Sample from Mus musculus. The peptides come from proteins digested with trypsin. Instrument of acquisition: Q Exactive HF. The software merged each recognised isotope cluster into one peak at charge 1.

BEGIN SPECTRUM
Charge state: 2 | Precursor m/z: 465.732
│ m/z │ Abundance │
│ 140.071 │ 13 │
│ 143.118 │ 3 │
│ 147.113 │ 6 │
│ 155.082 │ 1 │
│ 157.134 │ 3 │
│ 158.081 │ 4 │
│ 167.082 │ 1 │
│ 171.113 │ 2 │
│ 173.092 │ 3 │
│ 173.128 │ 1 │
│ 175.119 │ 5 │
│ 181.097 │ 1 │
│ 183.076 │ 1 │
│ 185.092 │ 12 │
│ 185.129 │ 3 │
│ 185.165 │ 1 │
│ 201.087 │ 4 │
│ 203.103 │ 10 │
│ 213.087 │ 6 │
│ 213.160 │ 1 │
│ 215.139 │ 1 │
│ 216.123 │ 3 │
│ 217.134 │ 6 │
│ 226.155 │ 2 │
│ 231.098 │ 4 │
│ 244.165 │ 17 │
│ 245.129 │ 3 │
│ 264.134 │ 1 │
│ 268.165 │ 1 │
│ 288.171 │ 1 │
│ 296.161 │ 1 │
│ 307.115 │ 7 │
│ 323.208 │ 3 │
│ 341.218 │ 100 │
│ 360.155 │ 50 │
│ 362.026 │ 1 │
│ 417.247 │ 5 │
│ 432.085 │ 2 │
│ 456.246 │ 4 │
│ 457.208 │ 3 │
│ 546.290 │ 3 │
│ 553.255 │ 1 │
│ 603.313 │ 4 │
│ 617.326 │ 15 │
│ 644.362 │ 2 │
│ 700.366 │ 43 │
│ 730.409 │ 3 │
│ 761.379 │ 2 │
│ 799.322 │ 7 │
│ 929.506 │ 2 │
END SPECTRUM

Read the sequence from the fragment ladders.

The uncharged mass of the precursor at m/z 465.732 (2+) is 929.449 Da.

The y series goes from the C-terminus, and its starting value is water plus a proton (19.018):
y1 147.113: +128.095 = K
y2 244.165: +97.052 = P
y3 341.218: +97.053 = P
y4 456.246: +115.028 = D
y5 603.313: +147.067 = F
y6 700.366: +97.053 = P
The whole peptide (MH+) lies 230.09 above the last y ion, matching perhaps E + T, or M + V (order unknown)

The steps fix <230.09>PFDPPK, where a mass stands for residues that they leave open.

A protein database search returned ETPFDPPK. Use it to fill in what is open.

230.09 Da is ET, whose residues add up to 230.090.
Total: 929.449 Da calculated, 929.449 Da from the precursor.

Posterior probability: 0.99
Peak assignments: y1 147.113; a2 203.103; b2-H2O 213.087; internal-PF-CO 217.134; y2-H2O 226.155; b2 231.098; y2 244.165; internal-PF 245.129; y3-H2O 323.208; y3 341.218; internal-PFD 360.155; y4 456.246; b4-H2O 457.208; y5 603.313; y6 700.366